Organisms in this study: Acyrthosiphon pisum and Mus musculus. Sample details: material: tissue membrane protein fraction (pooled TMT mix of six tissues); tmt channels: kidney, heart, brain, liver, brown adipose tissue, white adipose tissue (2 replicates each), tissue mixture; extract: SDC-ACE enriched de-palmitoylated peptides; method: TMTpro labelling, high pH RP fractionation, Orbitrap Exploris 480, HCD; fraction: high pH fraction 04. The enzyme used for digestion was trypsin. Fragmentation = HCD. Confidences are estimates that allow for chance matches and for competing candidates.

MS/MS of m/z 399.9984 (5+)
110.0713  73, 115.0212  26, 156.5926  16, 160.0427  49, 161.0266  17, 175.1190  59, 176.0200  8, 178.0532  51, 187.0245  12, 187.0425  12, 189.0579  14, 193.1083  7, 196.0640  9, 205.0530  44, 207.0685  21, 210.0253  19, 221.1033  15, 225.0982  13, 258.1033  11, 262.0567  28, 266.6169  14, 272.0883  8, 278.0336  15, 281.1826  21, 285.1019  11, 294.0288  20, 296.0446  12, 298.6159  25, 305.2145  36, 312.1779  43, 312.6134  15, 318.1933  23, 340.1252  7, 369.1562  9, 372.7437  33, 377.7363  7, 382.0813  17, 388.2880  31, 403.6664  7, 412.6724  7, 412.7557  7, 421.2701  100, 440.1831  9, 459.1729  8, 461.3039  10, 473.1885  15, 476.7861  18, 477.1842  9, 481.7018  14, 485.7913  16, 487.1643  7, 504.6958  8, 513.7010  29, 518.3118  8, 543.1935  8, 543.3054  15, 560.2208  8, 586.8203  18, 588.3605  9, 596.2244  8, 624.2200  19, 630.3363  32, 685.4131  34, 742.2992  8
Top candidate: M[Oxidation]HDSHLSSDEPK[TMTpro]HR 99%
PTMs: oxidation on M1 and a TMTpro tag on K12
Calculated mass: 1994.9553 Da
Error: +0.2 ppm
Explained intensity: 51%
Bond coverage: 11 of 13
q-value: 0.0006
Organism: Mus musculus
Neutral mass: 1994.956 Da
Order not shown by the fragments: M1-H2, D3-S4
Peaks accounted for: immonium H = 110.0713, y2^2 = 156.5926, y1 = 175.1190, b2-64 = 221.1033, SH internal = 225.0982, y4^3 = 281.1826, b2 = 285.1019, cleaved tag = 305.2145, y2 = 312.1779, b5^2 = 312.6134, HDS internal = 340.1252, b6^2 = 369.1562, y3^2 = 372.7437, b7-18^2 = 403.6664, b7^2 = 412.6724, y4-17^2 = 412.7557, y4^2 = 421.2701, y5-18^2 = 476.7861, HDSH internal = 477.1842, y5^2 = 485.7913, b4 = 487.1643, b9-18^2 = 504.6958, b9^2 = 513.7010, y6^2 = 543.3054, b5-64 = 560.2208, y7^2 = 586.8203, a5 = 596.2244, b5 = 624.2200, y8^2 = 630.3363